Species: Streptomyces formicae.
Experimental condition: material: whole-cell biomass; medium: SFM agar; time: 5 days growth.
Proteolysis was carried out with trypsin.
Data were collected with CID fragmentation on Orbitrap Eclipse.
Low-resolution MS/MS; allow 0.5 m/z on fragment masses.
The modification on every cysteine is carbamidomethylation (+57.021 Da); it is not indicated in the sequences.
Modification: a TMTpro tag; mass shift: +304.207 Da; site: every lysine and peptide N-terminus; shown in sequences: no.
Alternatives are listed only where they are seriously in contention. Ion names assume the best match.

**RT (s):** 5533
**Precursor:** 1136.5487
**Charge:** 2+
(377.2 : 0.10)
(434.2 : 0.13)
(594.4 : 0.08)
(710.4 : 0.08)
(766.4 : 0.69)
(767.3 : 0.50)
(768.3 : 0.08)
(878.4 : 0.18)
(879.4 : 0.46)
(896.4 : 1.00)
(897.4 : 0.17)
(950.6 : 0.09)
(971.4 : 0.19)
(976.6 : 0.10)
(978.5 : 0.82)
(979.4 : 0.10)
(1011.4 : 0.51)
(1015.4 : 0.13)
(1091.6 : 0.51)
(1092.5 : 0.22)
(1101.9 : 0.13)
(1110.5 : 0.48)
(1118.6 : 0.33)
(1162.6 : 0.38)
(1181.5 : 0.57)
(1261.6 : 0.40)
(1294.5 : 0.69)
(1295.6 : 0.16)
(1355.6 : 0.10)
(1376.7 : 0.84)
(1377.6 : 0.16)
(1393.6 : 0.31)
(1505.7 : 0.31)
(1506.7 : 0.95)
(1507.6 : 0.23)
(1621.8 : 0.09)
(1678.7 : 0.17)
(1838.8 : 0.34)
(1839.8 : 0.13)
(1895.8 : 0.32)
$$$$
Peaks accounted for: [(377.2, "y3"), (710.4, "y6"), (896.4, "y8"), (1011.4, "y9"), (1110.5, "y10"), (1181.5, "y11"), (1294.5, "y12"), (1393.6, "y13"), (1506.7, "y14"), (1621.8, "y15"), (1678.7, "y16"), (1838.8, "y17"), (434.2, "b1"), (594.4, "b2"), (766.4, "b4"), (879.4, "b5"), (978.5, "b6"), (1091.6, "b7"), (1162.6, "b8"), (1261.6, "b9"), (1376.7, "b10"), (1505.7, "b11"), (1895.8, "b15"), (878.4, "y8-H2O"), (950.6, "a6"), (897.4, "y8 isotope"), (979.4, "b6 isotope"), (1295.6, "y12 isotope"), (1377.6, "b10 isotope"), (1507.6, "y14 isotope"), (1839.8, "y17 isotope")]
Rank 1: ECGDLVLAVDEGAFDMAR (confident)
Modifications: only the fixed ones | Molecular formula: C90[13C]7H155N23[15N]2O33S2 | Monoisotopic mass: 2271.0836 Da | Precursor error: -0.3 ppm | Share of listed intensity explained: 87% | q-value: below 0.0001 | From protein: Ornithine cyclodeaminase (KY5_6633c, A0A291QIW7) | Residues: 261-278 | Organism: Streptomyces formicae | Neutral mass: 2271.083 Da | Residues whose order the peaks leave open: A13-D15, M16-R18